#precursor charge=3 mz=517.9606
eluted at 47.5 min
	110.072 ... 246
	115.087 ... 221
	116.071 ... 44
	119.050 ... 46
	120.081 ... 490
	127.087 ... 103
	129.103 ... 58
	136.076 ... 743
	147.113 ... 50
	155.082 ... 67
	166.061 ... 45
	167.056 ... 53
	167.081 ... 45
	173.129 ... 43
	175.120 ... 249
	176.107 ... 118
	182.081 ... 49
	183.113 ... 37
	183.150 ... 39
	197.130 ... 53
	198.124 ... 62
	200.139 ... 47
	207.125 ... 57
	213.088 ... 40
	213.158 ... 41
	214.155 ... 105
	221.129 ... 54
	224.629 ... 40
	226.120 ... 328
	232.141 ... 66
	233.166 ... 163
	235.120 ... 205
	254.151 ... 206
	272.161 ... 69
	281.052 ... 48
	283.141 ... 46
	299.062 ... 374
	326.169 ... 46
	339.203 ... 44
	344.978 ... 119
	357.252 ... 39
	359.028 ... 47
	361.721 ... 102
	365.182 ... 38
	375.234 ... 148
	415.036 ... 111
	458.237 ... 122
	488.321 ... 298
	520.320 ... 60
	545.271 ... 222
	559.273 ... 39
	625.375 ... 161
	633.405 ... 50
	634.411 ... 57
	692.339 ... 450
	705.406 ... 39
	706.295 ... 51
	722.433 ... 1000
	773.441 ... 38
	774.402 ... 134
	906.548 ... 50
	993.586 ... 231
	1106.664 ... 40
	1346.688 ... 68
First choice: YGPQLSAIPHLLSR
Confidence: 99%
Modified residues: none | Molecular formula: C71H114N20O19 | Theoretical neutral mass: 1550.8569 Da | Matched intensity: 43% | Bond coverage: 8 of 13 | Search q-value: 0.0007 | Protein: Cleavage and polyadenylation specificity factor subunit 5 (SMACR_01968, A0A8S8ZQR3) | Location: 205-218 | Taxon: Sordaria macrospora | Stretches of unproven order: Y1-Q4, A7-I8, L12-S13
Fragment ions:
- immonium H, 110.07
- immonium Y, 136.08
- y1, 175.12
- internal LSA-H2O, 254.15
- internal LSA, 272.16
- internal GPQ, 283.14
- internal PQL, 339.20
- y6 2+, 361.72
- y3, 375.23
- y4, 488.32
- y5, 625.38
- y6-NH3, 705.41
- y6, 722.43
- y8, 906.55
- y9, 993.59
- y10, 1106.66

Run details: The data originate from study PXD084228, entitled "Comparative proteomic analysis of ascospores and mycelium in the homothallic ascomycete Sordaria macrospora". Organism(s): Sordaria macrospora. Mycelium (liquid SWG, 4 days) or ascospores (solid SWG, 9-12 days) ground in liquid nitrogen, lysed; 12% SDS-PAGE lanes cut into 6 slices, in-gel digestion, C18 STAGE tips; nanoLC C18 on Q Exactive HF, data-dependent top-10 HCD. Conditions of this sample: genotype: wild type; medium: SWG medium. The proteins had been digested by trypsin. Acquired on Q Exactive HF with HCD.